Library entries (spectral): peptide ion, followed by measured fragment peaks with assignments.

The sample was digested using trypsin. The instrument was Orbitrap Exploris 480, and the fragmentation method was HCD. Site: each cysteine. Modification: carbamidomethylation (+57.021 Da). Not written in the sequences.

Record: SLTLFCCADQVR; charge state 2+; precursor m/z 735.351
[110.070,2106]; [120.080,6957] Imm-F; [129.101,4941]; [130.085,1611]; [133.042,989] Imm-C(cam); [136.075,3838]; [143.117,1324]; [147.112,2646]; [157.132,1959]; [159.091,3051]
[165.101,646]; [171.112,953]; [171.148,672]; [173.127,6684] a2; [175.118,3388] y1; [183.112,713] b2-H2O; [183.147,908]; [185.091,752]; [185.127,892]; [185.163,920]
[186.122,953]; [187.143,2929]; [197.127,1232]; [199.070,887]; [199.106,815]; [200.138,801]; [201.122,6030] b2; [211.143,924]; [212.101,1001]; [215.138,2234]
[227.102,680]; [228.132,1827]; [229.116,1279]; [233.127,3386]; [233.163,1088]; [234.146,1213]; [244.092,1210]; [244.164,958]; [245.076,640]; [261.122,2815]
[261.156,1454]; [263.068,632]; [274.183,661] y2; [276.133,770]; [284.159,4689] b3-H2O; [301.185,774]; [302.168,3899] b3; [319.163,983]; [340.186,719]; [369.247,842]
[373.186,805]; [390.176,682]; [392.211,3249]; [397.243,1402] b4-H2O; [402.239,2441] y3; [448.227,1224]; [455.211,1755]; [473.265,644]; [475.209,1492]; [505.298,1008]
[517.272,745] y4; [536.266,632]; [569.251,8485]; [588.299,1637] y5; [652.365,1311]; [654.343,1008]; [659.333,883]; [682.335,6269]; [704.353,953]; [731.321,2403]
[732.334,1025]; [748.334,3969] y6; [760.379,2556]; [768.373,1073]; [779.351,898]; [780.416,862]; [796.376,6108]; [844.405,1124]; [845.431,1114]; [861.433,701]
[873.462,2115]; [895.446,2800]; [908.363,8339] y7; [916.470,738]; [930.454,793]; [958.448,4145]; [1024.484,1466]; [1036.527,1368]; [1037.517,692]; [1043.538,2512]
[1055.430,9999] y8; [1071.535,1647]; [1081.508,2352]; [1133.572,3659]; [1168.513,3244] y9; [1169.532,1665]; [1192.546,669]; [1210.550,1783]; [1269.567,2197] y10; [1309.611,698]
Estimated probability: 99%